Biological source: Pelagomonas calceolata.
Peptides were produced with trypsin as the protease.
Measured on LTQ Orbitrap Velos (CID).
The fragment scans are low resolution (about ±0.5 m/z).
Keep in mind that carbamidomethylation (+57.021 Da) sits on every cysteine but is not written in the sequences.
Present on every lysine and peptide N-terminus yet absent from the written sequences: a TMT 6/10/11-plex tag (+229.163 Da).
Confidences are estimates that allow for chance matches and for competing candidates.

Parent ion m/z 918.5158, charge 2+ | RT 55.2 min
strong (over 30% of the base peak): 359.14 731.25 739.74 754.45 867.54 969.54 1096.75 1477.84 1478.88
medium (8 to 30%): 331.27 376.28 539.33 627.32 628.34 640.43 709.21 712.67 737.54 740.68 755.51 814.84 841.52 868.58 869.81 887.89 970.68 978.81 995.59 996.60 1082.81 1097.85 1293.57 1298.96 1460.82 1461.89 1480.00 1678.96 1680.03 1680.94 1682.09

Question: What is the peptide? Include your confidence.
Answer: EPGNLTQLNTYK
Probability correct: 99%

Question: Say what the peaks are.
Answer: a1+ = 331.27, b1+ = 359.14, y1+ = 376.28, y2+ = 539.33, b4+ = 627.32, b4+ 13C = 628.34, y3+ = 640.43, y11++ = 739.74, y4+ = 754.45, y4+ 13C = 755.51, b6+ = 841.52, y5+ = 867.54, y5+ 13C = 868.58, b7+ = 969.54, b7+ 13C = 970.68, y6+ = 995.59, y6+ 13C = 996.60, y7+ = 1096.75, y7+ 13C = 1097.85, b11+ = 1460.82, b11+ 13C = 1461.89, y11+ = 1477.84, y11+ 13C = 1478.88